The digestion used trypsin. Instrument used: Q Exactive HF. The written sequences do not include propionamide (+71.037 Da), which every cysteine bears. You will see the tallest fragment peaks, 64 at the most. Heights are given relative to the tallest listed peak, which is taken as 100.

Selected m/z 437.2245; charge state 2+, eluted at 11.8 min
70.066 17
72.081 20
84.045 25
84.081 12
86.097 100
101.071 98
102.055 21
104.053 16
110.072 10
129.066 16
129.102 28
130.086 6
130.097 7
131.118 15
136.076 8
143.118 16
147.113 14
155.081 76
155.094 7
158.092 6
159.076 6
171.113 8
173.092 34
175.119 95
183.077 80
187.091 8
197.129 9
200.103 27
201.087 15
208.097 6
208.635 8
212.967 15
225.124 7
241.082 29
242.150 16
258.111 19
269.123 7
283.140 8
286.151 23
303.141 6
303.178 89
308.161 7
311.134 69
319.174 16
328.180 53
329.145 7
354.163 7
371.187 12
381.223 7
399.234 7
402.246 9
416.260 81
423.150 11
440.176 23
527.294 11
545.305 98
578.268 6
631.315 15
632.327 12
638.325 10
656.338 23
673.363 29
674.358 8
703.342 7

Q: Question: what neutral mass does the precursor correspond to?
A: Neutral mass = 2 × (m/z − 1.00728) = 872.434 Da.

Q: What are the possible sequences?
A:
1. EAQELQR - 99%

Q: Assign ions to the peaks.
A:
immonium E-H2O: 84.045
immonium L/I: 86.097
immonium Q: 101.071
a1: 102.055
y1-NH3: 158.092
a2: 173.092
y1: 175.119
b2-H2O: 183.077
int. AQ: 200.103
b2: 201.087
int. LQ: 242.150
int. QE: 258.111
y2-NH3: 286.151
y2: 303.178
b3-H2O: 311.134
y5-H2O²⁺: 328.180
b3: 329.145
y3-NH3: 399.234
y3: 416.260
b4-H2O: 440.176
y4-H2O: 527.294
y4: 545.305
y5-NH3: 656.338
y5: 673.363

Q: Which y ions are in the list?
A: y1, y2, y3, y4 and y5.